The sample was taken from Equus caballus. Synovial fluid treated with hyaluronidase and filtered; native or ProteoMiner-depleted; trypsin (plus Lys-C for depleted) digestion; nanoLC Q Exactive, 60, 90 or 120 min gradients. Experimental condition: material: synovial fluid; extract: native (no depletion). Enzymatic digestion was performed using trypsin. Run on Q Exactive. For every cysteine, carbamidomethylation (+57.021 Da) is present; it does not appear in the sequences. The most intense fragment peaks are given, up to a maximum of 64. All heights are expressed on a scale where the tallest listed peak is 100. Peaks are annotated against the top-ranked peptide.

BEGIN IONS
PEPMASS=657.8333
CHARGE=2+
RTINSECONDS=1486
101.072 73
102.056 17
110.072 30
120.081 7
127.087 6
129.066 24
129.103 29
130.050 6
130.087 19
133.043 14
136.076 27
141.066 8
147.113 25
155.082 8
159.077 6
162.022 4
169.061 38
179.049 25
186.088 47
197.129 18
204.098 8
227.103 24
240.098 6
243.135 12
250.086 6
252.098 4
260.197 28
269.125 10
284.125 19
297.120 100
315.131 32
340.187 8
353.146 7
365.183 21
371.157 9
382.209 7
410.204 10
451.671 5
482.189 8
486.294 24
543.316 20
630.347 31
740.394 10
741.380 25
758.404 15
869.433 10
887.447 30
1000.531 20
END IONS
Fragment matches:
ion	m/z
y1 +K	147.113
y2 +L	260.197
y4 +PE	486.294
y5 +G	543.316
y6 +S	630.347
y7 +Q	758.404
y8 +E	887.447
y9 +L	1000.531
b3 +EGQ	315.131
y1-H2O	129.103
y1-NH3	130.087
y7-H2O	740.394
y7-NH3	741.380
y8-H2O	869.433
b2-H2O	169.061
b3-H2O	297.120
b4-H2O	410.204
a1	102.056
a2	159.077
internal GP-CO	127.087
internal GP	155.082
internal GQ	186.088
internal PE	227.103
internal LE	243.135
internal GPE	284.125
internal PEL	340.187
internal SGPE	371.157
imm Q	101.072
Top candidate: EGQLEQSGPELK, very high, 99%
Mods: none
Error: +4.4 ppm
Explained intensity: 74%
Cleavages seen: 8 of 11
Protein match: Ig-like domain-containing protein (A0A3Q2HIK4)
Protein's organism: Equus caballus
Peptide ends: one end was not made by the enzyme
Order taken from the database: E1-Q3, P9-E10